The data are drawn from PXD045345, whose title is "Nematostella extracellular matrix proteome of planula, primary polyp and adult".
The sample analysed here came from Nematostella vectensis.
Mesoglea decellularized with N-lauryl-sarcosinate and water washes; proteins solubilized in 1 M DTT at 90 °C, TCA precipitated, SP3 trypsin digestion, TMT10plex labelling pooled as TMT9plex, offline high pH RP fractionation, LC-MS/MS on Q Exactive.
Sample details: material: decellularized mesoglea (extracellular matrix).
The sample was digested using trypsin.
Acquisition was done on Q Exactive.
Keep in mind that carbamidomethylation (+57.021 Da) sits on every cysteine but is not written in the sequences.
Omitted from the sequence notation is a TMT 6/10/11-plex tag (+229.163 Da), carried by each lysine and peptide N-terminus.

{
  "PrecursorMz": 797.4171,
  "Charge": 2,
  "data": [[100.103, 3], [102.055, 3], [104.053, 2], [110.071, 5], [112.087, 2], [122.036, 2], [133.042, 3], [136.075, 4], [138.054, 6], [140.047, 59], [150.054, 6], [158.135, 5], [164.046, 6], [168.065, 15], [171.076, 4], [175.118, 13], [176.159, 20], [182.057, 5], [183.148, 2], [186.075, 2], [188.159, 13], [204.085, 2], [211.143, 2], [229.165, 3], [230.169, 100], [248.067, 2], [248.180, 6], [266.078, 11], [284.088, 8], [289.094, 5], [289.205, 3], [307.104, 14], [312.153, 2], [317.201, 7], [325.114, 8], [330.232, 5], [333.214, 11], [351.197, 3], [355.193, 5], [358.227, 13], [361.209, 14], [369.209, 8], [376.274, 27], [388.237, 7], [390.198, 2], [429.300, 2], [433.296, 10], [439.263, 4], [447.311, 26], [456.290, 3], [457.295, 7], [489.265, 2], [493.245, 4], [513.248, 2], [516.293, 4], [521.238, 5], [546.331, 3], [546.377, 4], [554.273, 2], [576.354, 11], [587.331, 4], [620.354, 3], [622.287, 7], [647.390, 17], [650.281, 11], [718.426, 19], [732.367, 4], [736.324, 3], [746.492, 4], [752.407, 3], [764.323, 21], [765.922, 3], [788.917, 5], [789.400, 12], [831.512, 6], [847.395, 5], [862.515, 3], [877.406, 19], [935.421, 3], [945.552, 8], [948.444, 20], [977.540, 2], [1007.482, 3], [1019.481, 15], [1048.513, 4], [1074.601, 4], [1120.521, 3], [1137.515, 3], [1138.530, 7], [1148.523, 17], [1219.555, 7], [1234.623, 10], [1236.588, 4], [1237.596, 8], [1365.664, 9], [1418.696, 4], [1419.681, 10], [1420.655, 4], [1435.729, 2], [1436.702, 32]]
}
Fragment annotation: 175.12 y1+ | 456.29 y4+ | 587.33 y5+ | 1137.52 y10+ | 1236.59 y11+ | 358.23 b1+ | 457.30 b2+ | 620.35 b3+ | 1007.48 b7+ | 1138.53 b8+ | 1419.68 b11+ | 439.26 y4-NH3+ | 1219.56 y11-NH3+ | 1120.52 b8-H2O+ | 330.23 a1+ | 429.30 a2+ | 788.92 parent-NH3++ | 102.06 imm E | 104.05 imm M | 112.09 imm R-NH3 | 136.08 imm Y | 230.17 tag ion
Shortlist:
- QVYGSNEMPLAR 0.90
Mods: only the fixed ones; Elemental formula: C66[13C]4H113N18[15N]O21S; Calculated monoisotopic mass: 1592.8184 Da; Precursor error: +0.8 ppm; Backbone bonds with an ion: 6 of 11; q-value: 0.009; From protein: Calcium-transporting ATPase (NEMVEDRAFT_v1g166010, A7S3H9); Residues: 69-80; Measured neutral mass: 1592.820 Da